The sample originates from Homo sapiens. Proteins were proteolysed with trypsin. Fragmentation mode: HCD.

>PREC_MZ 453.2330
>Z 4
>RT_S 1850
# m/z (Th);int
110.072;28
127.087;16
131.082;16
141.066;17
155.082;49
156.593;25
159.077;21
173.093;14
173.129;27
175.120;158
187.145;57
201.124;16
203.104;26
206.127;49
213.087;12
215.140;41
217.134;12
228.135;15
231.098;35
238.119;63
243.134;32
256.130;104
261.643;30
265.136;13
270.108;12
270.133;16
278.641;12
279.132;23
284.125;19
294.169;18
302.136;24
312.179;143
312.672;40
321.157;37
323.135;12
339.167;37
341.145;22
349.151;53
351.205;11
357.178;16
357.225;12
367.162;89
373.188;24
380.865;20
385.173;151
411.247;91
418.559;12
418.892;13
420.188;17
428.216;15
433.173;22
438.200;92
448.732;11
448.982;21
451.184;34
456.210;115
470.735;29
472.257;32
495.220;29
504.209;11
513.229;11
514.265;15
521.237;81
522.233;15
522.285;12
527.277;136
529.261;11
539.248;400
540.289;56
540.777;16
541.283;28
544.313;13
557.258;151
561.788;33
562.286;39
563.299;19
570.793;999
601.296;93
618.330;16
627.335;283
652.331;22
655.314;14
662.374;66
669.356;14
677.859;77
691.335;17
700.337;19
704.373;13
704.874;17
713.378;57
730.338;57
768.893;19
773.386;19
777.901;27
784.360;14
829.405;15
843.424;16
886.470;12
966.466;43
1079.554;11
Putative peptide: PGTEATISIREDEVHR
Confidence: very strong, 99%
Not ruled out: n/a
Mods: none | Chemical formula: C75H124N24O28 | Monoisotopic mass: 1808.9017 Da | Precursor error: +0.7 ppm | Share of listed intensity explained: 80% | From protein: Epithelial sodium channel subunit delta (SCNN1D, P51172) | Location: 511-526 | Organism: Homo sapiens
Explained peaks:
immonium H	110.072
a2	127.087
int. GT-CO	131.082
int. GT-H2O	141.066
b2	155.082
y2++	156.593
int. GT	159.077
int. AT	173.093
int. IS-CO	173.129
y1	175.120
int. TI-CO	187.145
int. IS	201.124
int. TE-CO	203.104
y3++	206.127
int. TE-H2O	213.087
int. TI	215.140
a3	228.135
int. TE	231.098
b3-H2O	238.119
b3	256.130
y4-H2O++	261.643
int. TEA-H2O	284.125
y2-H2O	294.169
int. TEA	302.136
y2	312.179
a4	357.178
int. SIR	357.225
b4-H2O	367.162
y9+++	380.865
b4	385.173
y3	411.247
y10+++	418.559
y10+++ iso1	418.892
a5	428.216
b5-H2O	438.200
p-H2O++++	448.732
p-NH3++++	448.982
b5	456.210
y7++	470.735
int. IRED	514.265
y4-H2O	522.285
y8++	527.277
a6	529.261
b6-H2O	539.248
y4	540.289
b6	557.258
y9-H2O++	561.788
y9-H2O++ iso1	562.286
y9++	570.793
y10-H2O++	618.330
y10++	627.335
b7-H2O	652.331
y5	655.314
y11++	677.859
b13-H2O++	691.335
b13++	700.337
y12-H2O++	704.373
y12-H2O++ iso1	704.874
y12++	713.378
y13-H2O++	768.893
y13++	777.901
y6	784.360